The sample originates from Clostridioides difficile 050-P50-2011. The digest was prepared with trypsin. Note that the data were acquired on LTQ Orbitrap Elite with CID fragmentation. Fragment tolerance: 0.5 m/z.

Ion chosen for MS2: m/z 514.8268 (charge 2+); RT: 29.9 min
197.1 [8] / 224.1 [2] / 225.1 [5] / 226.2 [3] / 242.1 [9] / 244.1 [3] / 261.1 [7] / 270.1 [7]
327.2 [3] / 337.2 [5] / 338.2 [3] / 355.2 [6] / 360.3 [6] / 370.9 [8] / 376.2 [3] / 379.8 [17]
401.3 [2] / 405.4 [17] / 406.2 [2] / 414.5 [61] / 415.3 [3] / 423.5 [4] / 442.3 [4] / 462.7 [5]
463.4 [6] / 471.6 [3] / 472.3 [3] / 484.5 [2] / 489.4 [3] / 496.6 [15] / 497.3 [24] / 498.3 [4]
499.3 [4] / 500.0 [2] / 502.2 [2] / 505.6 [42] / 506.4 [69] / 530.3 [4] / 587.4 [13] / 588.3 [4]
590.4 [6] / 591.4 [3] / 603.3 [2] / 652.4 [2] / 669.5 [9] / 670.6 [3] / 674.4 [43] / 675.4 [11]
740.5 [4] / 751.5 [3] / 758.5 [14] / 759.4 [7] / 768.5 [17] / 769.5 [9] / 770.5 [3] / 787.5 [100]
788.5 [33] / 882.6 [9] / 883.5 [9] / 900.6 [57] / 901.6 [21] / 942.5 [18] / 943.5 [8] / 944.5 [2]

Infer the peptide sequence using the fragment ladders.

The 2+ precursor ion, m/z 514.8268, has neutral mass 1027.639 Da.

From a start of water plus a proton (19.018), the y ions read from the C-terminal end:
y2 261.1: +242.1 = a gap that could be E + L/I, or K/Q + N
y3 360.3: +99.2 = V
y5 530.3: +170.0 = a gap that could be A + V, or G + L/I
y6 587.4: +57.1 = G
y7 674.4: +87.0 = S
y8 787.5: +113.1 = L/I
y9 900.6: +113.1 = L/I
From the last y ion up to MH+: 128.0 = K/Q

b fragments, read from the N-terminus, starting with one proton (1.007):
b2 242.1: +241.1 = a gap that could be K/Q + L/I
b3 355.2: +113.1 = L/I
b4 442.3: +87.1 = S
b ion 669.5: +227.2 = a gap that could be A + R, or K/Q + V, or L/I + N
b ion 768.5: +99.0 = V
b ion 882.6: +114.1 = N
Interval from the last b ion to the full peptide (MH+ less H2O): 128.0 = K/Q

Sequence with mass gaps: (K/Q)LLSG[gap 170.0]VN(K/Q). Any L could be I.

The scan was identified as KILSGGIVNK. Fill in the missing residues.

170.0 = GI (calculated 170.106)
Whole peptide: calculated 1027.639 Da, measured 1027.639.

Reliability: 99%
Ions assigned:
* 787.5 = y8
* 900.6 = y9
* 674.4 = y7
* 505.6 = precursor-H2O 2+
* 788.5 = y8 M+1
* 901.6 = y9 M+1
* 768.5 = b8
* 587.4 = y6
* 675.4 = y7 M+1
* 669.5 = b7
* 242.1 = b2
* 883.5 = y9-NH3
* 882.6 = b9
* 261.1 = y2
* 360.3 = y3
* 355.2 = b3
* 337.2 = b3-H2O
* 225.1 = b2-NH3
* 530.3 = y5
* 442.3 = b4
* 740.5 = a8
* 588.3 = y6 M+1
* 244.1 = y2-NH3
* 327.2 = a3
* 670.6 = b7 M+1
* 751.5 = b8-NH3
* 224.1 = b2-H2O
* 652.4 = b7-NH3